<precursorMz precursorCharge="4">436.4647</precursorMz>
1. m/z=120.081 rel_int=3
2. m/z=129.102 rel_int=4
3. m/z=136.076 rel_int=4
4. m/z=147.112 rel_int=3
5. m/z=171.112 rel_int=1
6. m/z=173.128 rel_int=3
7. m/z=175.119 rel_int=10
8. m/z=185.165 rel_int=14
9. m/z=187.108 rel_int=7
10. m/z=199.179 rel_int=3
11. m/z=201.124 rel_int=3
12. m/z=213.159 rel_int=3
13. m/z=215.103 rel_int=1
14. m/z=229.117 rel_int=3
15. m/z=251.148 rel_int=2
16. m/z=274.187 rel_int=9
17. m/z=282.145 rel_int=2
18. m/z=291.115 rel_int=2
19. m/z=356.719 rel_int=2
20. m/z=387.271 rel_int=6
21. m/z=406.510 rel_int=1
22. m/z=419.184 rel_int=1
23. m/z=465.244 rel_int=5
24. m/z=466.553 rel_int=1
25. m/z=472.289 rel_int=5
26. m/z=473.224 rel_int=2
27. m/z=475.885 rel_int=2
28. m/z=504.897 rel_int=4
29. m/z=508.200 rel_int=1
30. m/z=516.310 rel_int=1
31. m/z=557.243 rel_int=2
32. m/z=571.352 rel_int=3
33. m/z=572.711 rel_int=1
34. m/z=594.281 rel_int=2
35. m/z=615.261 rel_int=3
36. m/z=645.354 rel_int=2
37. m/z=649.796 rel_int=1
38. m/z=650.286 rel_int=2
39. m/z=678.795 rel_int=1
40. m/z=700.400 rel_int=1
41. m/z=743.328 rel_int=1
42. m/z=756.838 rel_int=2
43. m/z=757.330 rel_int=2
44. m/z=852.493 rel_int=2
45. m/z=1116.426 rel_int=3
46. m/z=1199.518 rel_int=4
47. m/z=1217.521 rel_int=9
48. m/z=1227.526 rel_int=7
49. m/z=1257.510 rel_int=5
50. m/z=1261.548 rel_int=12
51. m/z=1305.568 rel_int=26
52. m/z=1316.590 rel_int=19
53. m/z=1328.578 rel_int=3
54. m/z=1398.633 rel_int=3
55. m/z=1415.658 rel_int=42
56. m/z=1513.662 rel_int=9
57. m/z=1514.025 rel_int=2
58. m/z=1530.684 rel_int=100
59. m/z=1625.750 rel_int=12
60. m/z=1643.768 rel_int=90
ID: unknown

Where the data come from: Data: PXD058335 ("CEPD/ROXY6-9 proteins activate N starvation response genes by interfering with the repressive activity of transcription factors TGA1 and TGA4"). Sample origin: Arabidopsis thaliana. Recorded for this sample: strain: Col-0; material: root; treatment: biotin 150 µM, 1 h; extract: streptavidin pull-down of biotinylated proteins. Digestion of the proteins employed trypsin. Mass spectrometer: Q Exactive HF. Processing: isotope clusters collapsed and converted to charge 1; other peaks left as measured.